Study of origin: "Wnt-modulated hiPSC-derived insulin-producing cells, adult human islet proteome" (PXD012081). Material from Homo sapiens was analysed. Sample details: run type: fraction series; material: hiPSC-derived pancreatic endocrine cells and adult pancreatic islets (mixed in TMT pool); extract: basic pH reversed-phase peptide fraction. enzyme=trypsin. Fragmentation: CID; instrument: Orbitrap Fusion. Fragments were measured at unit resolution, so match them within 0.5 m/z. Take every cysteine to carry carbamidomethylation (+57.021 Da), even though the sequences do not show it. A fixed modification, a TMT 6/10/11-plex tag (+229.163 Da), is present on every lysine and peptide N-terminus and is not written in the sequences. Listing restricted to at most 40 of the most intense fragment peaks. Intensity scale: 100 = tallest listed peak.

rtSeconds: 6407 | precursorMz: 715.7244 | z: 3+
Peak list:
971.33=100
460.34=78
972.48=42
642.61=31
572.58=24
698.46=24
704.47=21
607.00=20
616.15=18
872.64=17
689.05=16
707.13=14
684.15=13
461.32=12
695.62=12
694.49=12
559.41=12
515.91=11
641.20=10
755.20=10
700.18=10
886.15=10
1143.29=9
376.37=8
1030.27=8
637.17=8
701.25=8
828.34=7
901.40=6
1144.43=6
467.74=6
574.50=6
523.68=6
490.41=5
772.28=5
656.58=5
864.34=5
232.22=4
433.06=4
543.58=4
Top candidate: LEHVGVSLTDDLM(ox)NK (90%)
Mods: oxidation on M13
Elemental formula: C87[13C]8H159N21[15N]2O30S
Calculated monoisotopic mass: 2144.1553 Da
Precursor mass error: -1.8 ppm
Intensity explained: 12%
Organism: Homo sapiens
Precursor neutral mass: 2144.151 Da
Order taken from the database: L1-V6, S7-D11
Peak assignments:
ion	m/z
b11(2+)	698.46
b10(2+) or y9(2+)	641.20
b12(2+)	755.20
y1	376.37
y3	637.17
b9-H2O(2+)	574.50
y2	490.41
b6	864.34